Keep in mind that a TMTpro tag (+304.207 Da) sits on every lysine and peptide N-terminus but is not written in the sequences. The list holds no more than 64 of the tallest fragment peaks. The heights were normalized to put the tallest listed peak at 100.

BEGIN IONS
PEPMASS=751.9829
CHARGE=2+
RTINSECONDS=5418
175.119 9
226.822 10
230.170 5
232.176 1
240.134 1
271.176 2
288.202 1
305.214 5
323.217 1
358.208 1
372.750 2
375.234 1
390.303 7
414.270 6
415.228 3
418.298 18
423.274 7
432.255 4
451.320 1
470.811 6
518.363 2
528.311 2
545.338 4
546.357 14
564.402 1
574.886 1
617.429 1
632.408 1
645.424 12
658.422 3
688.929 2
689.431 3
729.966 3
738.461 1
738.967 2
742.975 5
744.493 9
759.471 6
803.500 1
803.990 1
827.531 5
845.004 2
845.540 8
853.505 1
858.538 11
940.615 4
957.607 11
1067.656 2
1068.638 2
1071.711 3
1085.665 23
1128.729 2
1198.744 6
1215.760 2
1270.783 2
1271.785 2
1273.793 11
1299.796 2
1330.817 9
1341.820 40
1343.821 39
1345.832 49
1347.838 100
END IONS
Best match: LQVVTLLGSLR (99%)
PTMs: only the fixed ones
Formula: C62[13C]7H124N16[15N]2O18
Precursor error: -0.3 ppm
Explained intensity: 38%
Measured neutral mass: 1501.951 Da
Ions assigned: y1 175.119, y2-NH3 271.176, y2 288.202, intact tag 305.214, y3-NH3 358.208, y3 375.234, a1 390.303, y4-NH3 415.228, b1 418.298, y4 432.255, a2 518.363, y5-NH3 528.311, y5 545.338, b2 546.357, a3 617.429, b3 645.424, y6 658.422, p-H2O^2 742.975, b4 744.493, y7 759.471, b5-H2O 827.531, b5 845.540, y8 858.538, b6-H2O 940.615, y9 957.607, y10-H2O 1067.656, y10-NH3 1068.638, b7 1071.711, y10 1085.665, b8 1128.729, b9-NH3 1198.744, b9 1215.760

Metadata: The peptides result from digestion with trypsin. The experiment used Orbitrap Fusion Lumos as its mass spectrometer.